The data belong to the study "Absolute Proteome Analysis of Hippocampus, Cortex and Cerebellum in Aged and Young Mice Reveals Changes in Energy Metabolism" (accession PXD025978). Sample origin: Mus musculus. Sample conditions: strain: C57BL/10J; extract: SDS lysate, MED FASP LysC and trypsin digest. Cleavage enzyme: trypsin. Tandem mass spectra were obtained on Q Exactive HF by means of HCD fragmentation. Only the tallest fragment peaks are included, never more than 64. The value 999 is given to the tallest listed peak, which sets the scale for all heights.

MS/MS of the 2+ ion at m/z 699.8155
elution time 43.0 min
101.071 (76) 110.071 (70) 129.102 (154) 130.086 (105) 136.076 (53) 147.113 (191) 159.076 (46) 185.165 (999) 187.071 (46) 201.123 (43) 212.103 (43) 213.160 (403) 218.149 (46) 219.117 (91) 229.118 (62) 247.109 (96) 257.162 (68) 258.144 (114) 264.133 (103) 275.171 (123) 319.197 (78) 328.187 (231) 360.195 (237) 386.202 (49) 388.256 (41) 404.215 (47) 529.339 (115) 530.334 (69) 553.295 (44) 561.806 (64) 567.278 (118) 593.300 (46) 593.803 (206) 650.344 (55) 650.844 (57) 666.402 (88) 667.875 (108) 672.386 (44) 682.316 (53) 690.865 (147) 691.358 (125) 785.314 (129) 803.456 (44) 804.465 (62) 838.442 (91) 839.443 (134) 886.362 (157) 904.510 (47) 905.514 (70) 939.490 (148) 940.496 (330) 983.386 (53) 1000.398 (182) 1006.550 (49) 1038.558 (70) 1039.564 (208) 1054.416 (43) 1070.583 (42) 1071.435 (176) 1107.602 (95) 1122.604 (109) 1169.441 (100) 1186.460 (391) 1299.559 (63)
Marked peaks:
147.11 → y1 +K
275.17 → y2 +Q
404.22 → y3 +E
567.28 → y4 +Y
785.31 → y6 +CD
886.36 → y7 +T
1000.40 → y8 +N
1071.44 → y9 +A
1186.46 → y10 +D
1299.56 → y11 +L
213.16 → b2 +VL
328.19 → b3 +D
129.10 → y1-H2O
130.09 → y1-NH3
257.16 → y2-H2O
258.14 → y2-NH3
386.20 → y3-H2O
983.39 → y8-NH3
1054.42 → y9-NH3
1169.44 → y10-NH3
185.17 → a2
159.08 → int DA-CO
187.07 → int DA
201.12 → int LD-CO
229.12 → int LD
101.07 → imm Q
136.08 → imm Y
Ranked matches: {"VLDANTCDYEQK": "near certain, 99%"}
Mass error: +2.3 ppm; Intensity explained: 54%; Organism: Mus musculus; Measured neutral mass: 1397.616 Da
Probably mixed in: VIM[Oxidation]VTGDHPITAK/2 at m/z 699.38, with y2 218.15, y3 319.20, b3 360.20, y5 529.34, y8 838.44, y9 939.49, y10 1038.56